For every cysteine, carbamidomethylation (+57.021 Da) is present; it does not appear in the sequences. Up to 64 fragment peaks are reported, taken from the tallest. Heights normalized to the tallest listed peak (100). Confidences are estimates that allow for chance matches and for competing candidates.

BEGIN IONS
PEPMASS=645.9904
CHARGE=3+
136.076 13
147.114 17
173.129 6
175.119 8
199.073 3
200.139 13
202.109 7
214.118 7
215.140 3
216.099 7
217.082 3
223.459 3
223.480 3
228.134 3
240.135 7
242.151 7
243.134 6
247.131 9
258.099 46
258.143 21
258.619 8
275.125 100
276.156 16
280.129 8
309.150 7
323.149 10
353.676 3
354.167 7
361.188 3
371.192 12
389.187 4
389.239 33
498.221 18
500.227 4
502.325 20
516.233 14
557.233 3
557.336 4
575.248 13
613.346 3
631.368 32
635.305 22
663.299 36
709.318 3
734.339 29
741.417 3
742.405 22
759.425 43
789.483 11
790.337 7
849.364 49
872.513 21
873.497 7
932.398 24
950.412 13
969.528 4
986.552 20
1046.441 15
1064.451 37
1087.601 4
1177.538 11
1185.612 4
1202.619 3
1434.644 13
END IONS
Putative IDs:
- HHPGSFADTNLQEILEK (confidence 0.99)
Modified residues: none
Monoisotopic mass: 1934.9486 Da
Intensity explained: 82%
Bond coverage: 13 of 16
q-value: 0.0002
Protein: Isochorismatase-like domain-containing protein (BJF96_g6706, A0A2J8BZ18)
Protein positions: 101-117
Measured neutral mass: 1934.949 Da
Residues the ladder does not order: P3-S5
Peak identities: 147.114: y1 | 199.073: int DT-H2O | 200.139: int NL-CO | 215.140: int EI-CO | 216.099: int TN | 217.082: int DT | 228.134: int NL | 242.151: int LQ | 243.134: int EI | 247.131: a2 | 258.143: y2-H2O | 258.619: b5++ | 275.125: b2 | 276.156: y2 | 323.149: b6-H2O++ | 354.167: b3-H2O | 371.192: int LQE | 389.239: y3 | 498.221: b5-H2O | 502.325: y4 | 516.233: b5 | 575.248: int PGSFAD | 631.368: y5 | 635.305: a6 | 663.299: b6 | 709.318: b13-NH3++ | 734.339: b7 | 741.417: y6-H2O | 742.405: y6-NH3 | 759.425: y6 | 849.364: b8 | 872.513: y7 | 932.398: b9-H2O | 950.412: b9 | 969.528: y8-NH3 | 986.552: y8 | 1046.441: b10-H2O | 1064.451: b10 | 1087.601: y9 | 1177.538: b11 | 1185.612: y10-NH3 | 1202.619: y10 | 1434.644: b13

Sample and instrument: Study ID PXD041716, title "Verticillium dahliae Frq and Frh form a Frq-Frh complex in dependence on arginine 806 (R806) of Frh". The sample was prepared from Verticillium dahliae JR2. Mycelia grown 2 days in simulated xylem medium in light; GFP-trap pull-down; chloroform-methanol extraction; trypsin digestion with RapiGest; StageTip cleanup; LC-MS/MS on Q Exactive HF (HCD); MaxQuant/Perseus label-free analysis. Recorded for this sample: strain: JR2; material: mycelium; medium: simulated xylem medium; time: 2 days; extract: GFP pull-down eluate. enzyme=trypsin. The data come from Q Exactive HF. Fragment peaks have been charge-reduced to 1+ wherever their charge could be determined.